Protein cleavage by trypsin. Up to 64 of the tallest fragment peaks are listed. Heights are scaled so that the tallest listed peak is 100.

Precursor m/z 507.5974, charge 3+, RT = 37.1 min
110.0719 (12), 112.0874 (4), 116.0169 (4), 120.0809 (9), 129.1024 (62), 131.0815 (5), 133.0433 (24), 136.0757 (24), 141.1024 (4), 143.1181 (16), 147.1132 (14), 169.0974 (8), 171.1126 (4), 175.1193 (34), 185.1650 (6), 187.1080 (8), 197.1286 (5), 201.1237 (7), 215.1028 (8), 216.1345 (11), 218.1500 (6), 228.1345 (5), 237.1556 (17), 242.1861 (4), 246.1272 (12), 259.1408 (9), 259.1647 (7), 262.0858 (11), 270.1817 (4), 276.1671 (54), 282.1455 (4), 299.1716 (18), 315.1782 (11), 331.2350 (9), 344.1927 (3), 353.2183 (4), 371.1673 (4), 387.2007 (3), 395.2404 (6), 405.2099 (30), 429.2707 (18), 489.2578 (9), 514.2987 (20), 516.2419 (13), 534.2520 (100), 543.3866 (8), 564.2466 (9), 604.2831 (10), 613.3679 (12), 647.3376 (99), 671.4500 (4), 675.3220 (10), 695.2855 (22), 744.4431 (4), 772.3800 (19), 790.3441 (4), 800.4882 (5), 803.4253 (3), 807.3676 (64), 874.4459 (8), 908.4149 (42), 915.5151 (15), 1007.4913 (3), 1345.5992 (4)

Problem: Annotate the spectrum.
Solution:
534.2520  y4+
647.3376  y5+
807.3676  y6+
276.1671  y2+
908.4149  y7+
175.1193  y1+
405.2099  y3+
133.0433  imm C(cam)
514.2987  b5+
299.1716  int. QGL
143.1181  int. GL-CO
516.2419  y4-H2O+
613.3679  b6+
216.1345  b2+
262.0858  int. TC(cam)
259.1408  y2-NH3+
874.4459  b8+
201.1237  int. VT
790.3441  y6-NH3+
112.0874  imm R-NH3
270.1817  int. GLV
171.1126  int. GL
387.2007  y3-H2O+
344.1927  b3+
1007.4913  y8+

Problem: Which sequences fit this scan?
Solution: SKQGLVTC(cam)LEETR [0.98]
Apparently also in the isolation window: VDEQIVLAK, charge 2, m/z 507.80; its peaks: y1+ 147.1132, b2+ 215.1028, y2+ 218.1500, y3+ 331.2350, y5+ 543.3866, y6+ 671.4500, y7+ 800.4882, y8+ 915.5151